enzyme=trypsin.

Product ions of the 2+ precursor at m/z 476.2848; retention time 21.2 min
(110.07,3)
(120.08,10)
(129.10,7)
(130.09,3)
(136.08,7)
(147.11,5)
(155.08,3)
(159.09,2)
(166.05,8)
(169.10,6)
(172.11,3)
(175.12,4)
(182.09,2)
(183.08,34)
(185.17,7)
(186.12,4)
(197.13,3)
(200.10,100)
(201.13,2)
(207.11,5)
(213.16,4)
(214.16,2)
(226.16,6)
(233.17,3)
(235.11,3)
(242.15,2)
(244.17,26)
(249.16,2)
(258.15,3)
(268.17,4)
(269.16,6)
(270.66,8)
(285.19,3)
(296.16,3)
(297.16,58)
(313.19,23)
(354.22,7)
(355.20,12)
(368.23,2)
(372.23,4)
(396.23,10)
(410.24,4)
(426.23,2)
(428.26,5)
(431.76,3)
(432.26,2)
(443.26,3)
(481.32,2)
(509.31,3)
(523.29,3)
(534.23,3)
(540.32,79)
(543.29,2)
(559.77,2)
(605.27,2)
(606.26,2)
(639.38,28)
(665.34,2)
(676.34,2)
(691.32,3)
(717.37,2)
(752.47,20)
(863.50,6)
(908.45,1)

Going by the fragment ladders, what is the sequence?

The neutral mass is 950.555 Da for the 2+ precursor at m/z 476.2848.

y series, read from the C-terminus, starting from water plus a proton (19.018):
y1 147.11: +128.09 = K
y2 244.17: +97.06 = P
y3 372.23: +128.06 = Q
y4 443.26: +71.03 = A
y5 540.32: +97.06 = P
y6 639.38: +99.06 = V
y7 752.47: +113.09 = L/I
Last y ion to MH+: 199.09 = maybe A + Q; order not shown

Take a proton (1.007) as the start and read the b series from the N-terminus:
b2 200.10: +199.09 = maybe A + Q; order not shown
b3 313.19: +113.09 = L/I
b5 509.31: +196.12 = maybe P + V; order not shown

These singly charged ions give only part of the sequence: {199.09}LVPAQPK. Mass does not tell L from I, so L stands for either.

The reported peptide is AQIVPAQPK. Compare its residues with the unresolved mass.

Gap 199.09 -> AQ (199.096)
The peptide's calculated mass is 950.555 Da.

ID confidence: near certain, 99%
Fragment ions: y1-H2O = 129.10; y1-NH3 = 130.09; y1 = 147.11; int PA = 169.10; a2 = 172.11; b2-H2O = 182.09; b2-NH3 = 183.08; int IV-CO = 185.17; int VP = 197.13; b2 = 200.10; int IV = 213.16; y2-H2O = 226.16; int QI = 242.15; y2 = 244.17; int VPA = 268.17; y5++ = 270.66; a3 = 285.19; b3-NH3 = 296.16; int PAQ = 297.16; b3 = 313.19; y3-H2O = 354.22; y3-NH3 = 355.20; y3 = 372.23; int VPAQ = 396.23; y4 = 443.26; a5 = 481.32; b5 = 509.31; y5-NH3 = 523.29; y5 = 540.32; y6 = 639.38; y7 = 752.47; y8-NH3 = 863.50